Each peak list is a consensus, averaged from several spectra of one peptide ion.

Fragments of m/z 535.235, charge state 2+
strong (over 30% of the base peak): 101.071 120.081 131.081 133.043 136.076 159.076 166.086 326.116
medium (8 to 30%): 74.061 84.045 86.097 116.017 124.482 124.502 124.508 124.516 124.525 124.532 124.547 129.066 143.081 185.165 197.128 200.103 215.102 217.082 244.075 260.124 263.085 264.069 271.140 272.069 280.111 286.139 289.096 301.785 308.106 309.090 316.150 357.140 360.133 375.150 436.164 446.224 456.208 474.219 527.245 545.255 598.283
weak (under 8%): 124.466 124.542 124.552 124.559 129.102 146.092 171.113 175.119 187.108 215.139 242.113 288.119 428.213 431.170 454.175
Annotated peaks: 166.086 (y1 +F); 326.116 (y2 +C[+57.0215]); 454.175 (y3 +Q); 159.076 (b2 +SA); 260.124 (b3 +T); 375.150 (b4 +D); 474.219 (b5 +V); 545.255 (b6 +A); 308.106 (y2-H2O); 436.164 (y3-H2O); 242.113 (b3-H2O); 357.140 (b4-H2O); 456.208 (b5-H2O); 527.245 (b6-H2O); 598.283 (b7-H2O); 131.081 (a2); 446.224 (a5); 143.081 (internal-AA); 171.113 (internal-VA); 187.108 (internal-DV-CO); 200.103 (internal-AQ); 215.102 (internal-DV); 217.082 (internal-TD); 271.140 (internal-AAQ); 286.139 (internal-DVA); 288.119 (internal-ATD); 289.096 (internal-QC[+57.0215]); 316.150 (internal-TDV); 360.133 (internal-AQC[+57.0215]); 431.170 (internal-AAQC[+57.0215]); 74.061 (imm T); 84.045 (imm Q-NH3); 101.071 (imm Q); 120.081 (imm F); 133.043 (imm C(cam))
Putative peptide: SATDVAAQC[+57.0215]F
Assignment confidence: 0.99
Molecular formula: C44H68N12O17S
Calculated mass: 1068.4546 Da
Share of listed intensity explained: 70%
Stretches of unproven order: S1-A2

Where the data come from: This one is from Escherichia coli. Fragmentation was carried out by HCD.